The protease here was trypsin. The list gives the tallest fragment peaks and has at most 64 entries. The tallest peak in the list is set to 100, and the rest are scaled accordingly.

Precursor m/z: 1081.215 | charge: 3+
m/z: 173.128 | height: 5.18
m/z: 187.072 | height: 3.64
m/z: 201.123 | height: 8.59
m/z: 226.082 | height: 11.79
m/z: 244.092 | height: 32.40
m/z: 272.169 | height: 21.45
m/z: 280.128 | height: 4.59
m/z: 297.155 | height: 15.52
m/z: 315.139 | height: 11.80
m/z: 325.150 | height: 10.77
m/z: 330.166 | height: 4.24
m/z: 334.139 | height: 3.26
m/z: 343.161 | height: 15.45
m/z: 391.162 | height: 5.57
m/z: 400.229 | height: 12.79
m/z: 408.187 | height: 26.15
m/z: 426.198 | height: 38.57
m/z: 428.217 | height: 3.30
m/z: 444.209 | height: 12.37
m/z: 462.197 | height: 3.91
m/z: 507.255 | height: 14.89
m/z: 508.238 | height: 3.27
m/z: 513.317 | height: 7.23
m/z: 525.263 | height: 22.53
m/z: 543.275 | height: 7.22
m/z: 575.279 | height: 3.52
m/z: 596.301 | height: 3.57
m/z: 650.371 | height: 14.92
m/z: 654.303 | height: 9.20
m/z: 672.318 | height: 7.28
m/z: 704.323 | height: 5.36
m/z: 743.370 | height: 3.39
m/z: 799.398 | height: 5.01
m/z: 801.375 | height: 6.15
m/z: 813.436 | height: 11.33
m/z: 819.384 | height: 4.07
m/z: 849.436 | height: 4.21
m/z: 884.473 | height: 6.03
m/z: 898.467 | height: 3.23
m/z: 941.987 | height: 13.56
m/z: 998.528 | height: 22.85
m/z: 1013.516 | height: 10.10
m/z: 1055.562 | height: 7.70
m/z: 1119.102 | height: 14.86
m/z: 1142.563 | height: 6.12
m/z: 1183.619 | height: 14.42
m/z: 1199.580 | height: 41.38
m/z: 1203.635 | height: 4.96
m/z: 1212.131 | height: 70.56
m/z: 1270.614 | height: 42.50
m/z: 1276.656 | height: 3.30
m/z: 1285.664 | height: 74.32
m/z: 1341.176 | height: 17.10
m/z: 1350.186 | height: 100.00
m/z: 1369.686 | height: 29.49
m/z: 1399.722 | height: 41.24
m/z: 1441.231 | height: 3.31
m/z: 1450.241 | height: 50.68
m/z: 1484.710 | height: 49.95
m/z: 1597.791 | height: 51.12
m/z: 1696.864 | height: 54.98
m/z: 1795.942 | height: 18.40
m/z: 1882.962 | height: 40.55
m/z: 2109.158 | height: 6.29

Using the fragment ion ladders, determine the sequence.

From precursor m/z 1081.215 and charge 3+, the neutral mass comes to 3240.623 Da.

Take water plus a proton (19.018) as the start and read the y series from the C-terminus:
y2 272.169: +253.151 = possibly P + R (order not shown)
y3 400.229: +128.060 = Q
y4 513.317: +113.088 = L/I
y5 650.371: +137.054 = H
y6 813.436: +163.065 = Y
y7 884.473: +71.037 = A
y8 1013.516: +129.043 = E
y9 1142.563: +129.047 = E
y10 1199.580: +57.017 = G
y11 1270.614: +71.034 = A
y12 1369.686: +99.072 = V
y13 1484.710: +115.024 = D
y14 1597.791: +113.081 = L/I
y15 1696.864: +99.073 = V
y16 1795.942: +99.078 = V
y17 1882.962: +87.020 = S
MH+ exceeds the last y ion by 1358.67, corresponding to a gap (residues unknown)

b-ion ladder, read starting at the N-terminus, from a single proton (1.007):
b2 244.092: +243.085 = possibly D + Q, or E + N, or G + W (order not shown)
b3 343.161: +99.069 = V
b4 444.209: +101.048 = T
b5 543.275: +99.066 = V
b6 672.318: +129.043 = E
b7 819.384: +147.066 = F

Between the cleavages of b 819.384 and y 1882.962, by the precursor mass: 540.29 = a gap (residues unknown)

From these steps alone: {243.085}VTVEF{540.29}SVVLDVAGEEAYHLQ{253.151}. Mass does not tell L from I, so L stands for either.

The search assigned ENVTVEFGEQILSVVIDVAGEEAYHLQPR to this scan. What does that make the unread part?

EN accounts for the 243.085 gap (calc. 243.086).
GEQIL accounts for the 540.29 gap (calc. 540.291).
PR accounts for the 253.151 gap (calc. 253.154).
The whole peptide comes to 3240.630 Da, against 3240.623 measured.

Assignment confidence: confident
Fragment annotation: 272.17 = y2, 400.23 = y3, 513.32 = y4, 650.37 = y5, 813.44 = y6, 884.47 = y7, 1013.52 = y8, 1142.56 = y9, 1199.58 = y10, 1270.61 = y11, 1369.69 = y12, 1484.71 = y13, 1597.79 = y14, 799.40 = y14++, 1696.86 = y15, 1795.94 = y16, 898.47 = y16++, 1882.96 = y17, 941.99 = y17++, 998.53 = y18++, 1119.10 = y20++, 1183.62 = y21++, 1212.13 = y22++, 1285.66 = y23++, 1350.19 = y24++, 1399.72 = y25++, 1450.24 = y26++, 244.09 = b2, 343.16 = b3, 444.21 = b4, 543.28 = b5, 672.32 = b6, 819.38 = b7, 1276.66 = y23-H2O++, 1341.18 = y24-H2O++, 1441.23 = y26-H2O++, 226.08 = b2-H2O, 325.15 = b3-H2O, 426.20 = b4-H2O, 525.26 = b5-H2O, 654.30 = b6-H2O, 801.38 = b7-H2O, 173.13 = int(VT-CO), 187.07 = int(GE), 201.12 = int(VT), 330.17 = int(TVE), 334.14 = int(EFG), 462.20 = int(FGEQ)